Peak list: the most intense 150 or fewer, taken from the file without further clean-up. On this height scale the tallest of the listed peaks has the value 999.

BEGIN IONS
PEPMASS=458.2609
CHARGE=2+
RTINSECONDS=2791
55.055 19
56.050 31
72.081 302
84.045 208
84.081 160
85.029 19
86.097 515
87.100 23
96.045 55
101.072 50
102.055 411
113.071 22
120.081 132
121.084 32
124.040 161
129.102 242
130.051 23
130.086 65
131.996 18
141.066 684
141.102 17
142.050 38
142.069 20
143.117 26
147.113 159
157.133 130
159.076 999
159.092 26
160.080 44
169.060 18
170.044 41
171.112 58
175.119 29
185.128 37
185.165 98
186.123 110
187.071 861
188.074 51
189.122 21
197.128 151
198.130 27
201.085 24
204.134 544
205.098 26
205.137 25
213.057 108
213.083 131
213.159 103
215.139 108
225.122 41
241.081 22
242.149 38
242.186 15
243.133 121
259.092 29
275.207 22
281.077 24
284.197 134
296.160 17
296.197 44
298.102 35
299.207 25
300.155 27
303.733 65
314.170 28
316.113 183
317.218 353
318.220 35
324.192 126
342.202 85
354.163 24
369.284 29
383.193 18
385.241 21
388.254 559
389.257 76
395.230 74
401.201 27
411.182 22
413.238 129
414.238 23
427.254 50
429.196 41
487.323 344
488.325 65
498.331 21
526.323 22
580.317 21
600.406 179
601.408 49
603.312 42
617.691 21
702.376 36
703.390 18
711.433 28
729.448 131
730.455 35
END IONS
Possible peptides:
* GEELVALGK (prob. 99%)
Modified residues: none | Calculated monoisotopic mass: 914.5073 Da | Precursor error: -0.1 ppm | Bonds covered: 7 of 8 | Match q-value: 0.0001 | Observed mass: 914.507 Da
Explained peaks:
imm V 72.08
imm E-H2O 84.05
imm K-NH3 84.08
imm L/I 86.10
imm L/I isotope 87.10
imm E 102.06
y1-H2O 129.10
y1-NH3 130.09
VA-CO internal 143.12
y1 147.11
AL-CO internal 157.13
a2 159.08
a2 isotope 160.08
b2-H2O 169.06
VA internal 171.11
AL internal 185.13
LV-CO internal 185.17
y2-H2O 186.12
b2 187.07
b2 isotope 188.07
y2 204.13
y2 isotope 205.14
LV internal 213.16
EL-CO internal 215.14
EL-H2O internal 225.12
EE-H2O internal 241.08
ALG internal 242.15
EL internal 243.13
EE internal 259.09
LVA internal 284.20
b3-H2O 298.10
y3-H2O 299.21
b3 316.11
y3 317.22
y3 isotope 318.22
ELV-H2O internal 324.19
ELV internal 342.20
y4 388.25
y4 isotope 389.26
a4 401.20
b4-H2O 411.18
ELVA internal 413.24
ELVA internal isotope 414.24
b4 429.20
y5 487.32
y5 isotope 488.33
y6 600.41
y6 isotope 601.41
y7-H2O 711.43
y7 729.45
y7 isotope 730.46

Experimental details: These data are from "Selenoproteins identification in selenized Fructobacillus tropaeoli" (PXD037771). The sample was taken from Fructobacillus tropaeoli. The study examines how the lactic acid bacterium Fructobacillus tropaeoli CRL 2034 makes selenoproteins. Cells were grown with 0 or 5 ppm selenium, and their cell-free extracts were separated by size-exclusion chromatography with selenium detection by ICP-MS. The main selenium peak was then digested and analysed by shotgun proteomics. Experimental condition: strain: CRL 2034; material: cell-free extract; medium: MRSf; time: 24 h growth; extract: size-exclusion chromatography selenium peak fraction, trypsin digest. Digestion was done with trypsin. MS instrument: Q Exactive HF | fragmentation: HCD.